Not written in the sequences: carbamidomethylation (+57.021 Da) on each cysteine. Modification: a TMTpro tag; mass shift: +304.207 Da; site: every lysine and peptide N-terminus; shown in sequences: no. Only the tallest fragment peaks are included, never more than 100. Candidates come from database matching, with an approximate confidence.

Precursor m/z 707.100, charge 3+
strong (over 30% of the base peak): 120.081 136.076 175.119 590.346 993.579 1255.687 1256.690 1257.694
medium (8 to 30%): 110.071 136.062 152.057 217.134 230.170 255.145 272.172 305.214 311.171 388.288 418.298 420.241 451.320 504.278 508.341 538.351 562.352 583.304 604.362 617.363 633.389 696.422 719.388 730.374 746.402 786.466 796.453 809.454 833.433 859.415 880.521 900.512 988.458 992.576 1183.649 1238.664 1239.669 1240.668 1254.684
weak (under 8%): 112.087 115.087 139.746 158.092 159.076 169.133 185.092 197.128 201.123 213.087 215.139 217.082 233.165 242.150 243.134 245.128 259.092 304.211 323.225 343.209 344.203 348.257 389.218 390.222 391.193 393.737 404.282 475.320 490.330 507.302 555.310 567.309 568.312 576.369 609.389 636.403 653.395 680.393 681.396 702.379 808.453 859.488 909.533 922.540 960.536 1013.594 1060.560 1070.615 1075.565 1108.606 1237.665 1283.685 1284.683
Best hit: VGEPVNLLIPFQGK 90%
Cleavages seen: 9 of 13
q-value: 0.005
From protein: Myosin-binding protein C, cardiac-type (MYBPC3, Q14896)
Protein's organism: Homo sapiens
Precursor neutral mass: 2118.278 Da
Order not fixed by the main ion series: G2-E3, P4-V5, P10-F11
Marked peaks: immonium F (120.081), cleaved tag (305.214), b1 (404.282), y1 (451.320), y2-H2O (490.330), y2 (508.341), a3 (562.352), b3 (590.346), y3 (636.403), b5 (786.466), y5 (880.521), b6 (900.512), b7 (1013.594)

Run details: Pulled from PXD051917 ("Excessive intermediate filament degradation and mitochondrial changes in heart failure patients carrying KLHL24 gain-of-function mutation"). Organism: Homo sapiens. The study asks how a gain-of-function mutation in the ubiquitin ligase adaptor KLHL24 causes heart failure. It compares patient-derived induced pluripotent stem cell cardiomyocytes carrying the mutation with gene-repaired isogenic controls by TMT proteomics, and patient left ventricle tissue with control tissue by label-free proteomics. The protease used was trypsin. Instrument: Orbitrap Exploris 480 (fragmentation by HCD).